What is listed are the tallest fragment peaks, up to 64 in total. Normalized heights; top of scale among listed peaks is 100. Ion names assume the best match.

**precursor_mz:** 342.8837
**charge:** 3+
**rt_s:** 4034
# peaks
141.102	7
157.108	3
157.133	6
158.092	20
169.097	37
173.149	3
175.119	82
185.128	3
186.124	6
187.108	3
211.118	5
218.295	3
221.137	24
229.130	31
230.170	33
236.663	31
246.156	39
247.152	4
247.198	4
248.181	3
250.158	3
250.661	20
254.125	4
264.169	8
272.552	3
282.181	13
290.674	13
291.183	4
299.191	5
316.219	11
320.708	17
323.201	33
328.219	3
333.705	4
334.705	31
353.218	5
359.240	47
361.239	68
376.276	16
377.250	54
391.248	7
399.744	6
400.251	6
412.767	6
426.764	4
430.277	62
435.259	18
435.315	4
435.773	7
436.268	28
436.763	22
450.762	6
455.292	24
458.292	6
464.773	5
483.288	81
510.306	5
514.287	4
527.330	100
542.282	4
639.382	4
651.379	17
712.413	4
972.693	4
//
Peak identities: 175.12: y1 | 246.16: y2 | 359.24: y3 | 430.28: y4 | 527.33: y5 | 264.17: y5(2+) | 250.66: b2(2+) | 334.71: b4(2+) | 391.25: b5(2+) | 426.76: b6(2+) | 157.11: y1-H2O | 158.09: y1-NH3 | 229.13: y2-NH3 | 510.31: y5-NH3 | 333.71: y6-NH3(2+) | 483.29: b2-NH3 | 290.67: b3-NH3(2+) | 651.38: b4-NH3 | 316.22: a1 | 141.10: internal PA-CO | 157.13: internal AI-CO | 169.10: internal PA | 185.13: internal AI | 282.18: internal PAI | 353.22: internal PAIA | 230.17: cleaved tag
Candidate peptides:
  [TMT6plex]-NRPAIAR | confident
Molecular formula: C41[13C]4H80N15[15N]O11 | Calculated mass: 1025.6297 Da | Mass error: -0.4 ppm | Explained intensity: 60% | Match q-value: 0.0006 | From protein: THO complex subunit 4 (ALYREF, Q86V81) | Residues: 57-63 | Measured neutral mass: 1025.629 Da | Order not fixed by the main ion series: N1-R2

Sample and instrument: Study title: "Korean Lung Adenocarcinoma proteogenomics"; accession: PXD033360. Sample origin: Homo sapiens. Sample conditions: material: lung tissue; clinical group: never-smoker lung adenocarcinoma without EGFR or ALK alteration; extract: tryptic peptides, high-pH reversed-phase fraction, global proteome; fraction: 9. Digestion was done with trypsin. Fragmentation was carried out by HCD, with Q Exactive as the instrument.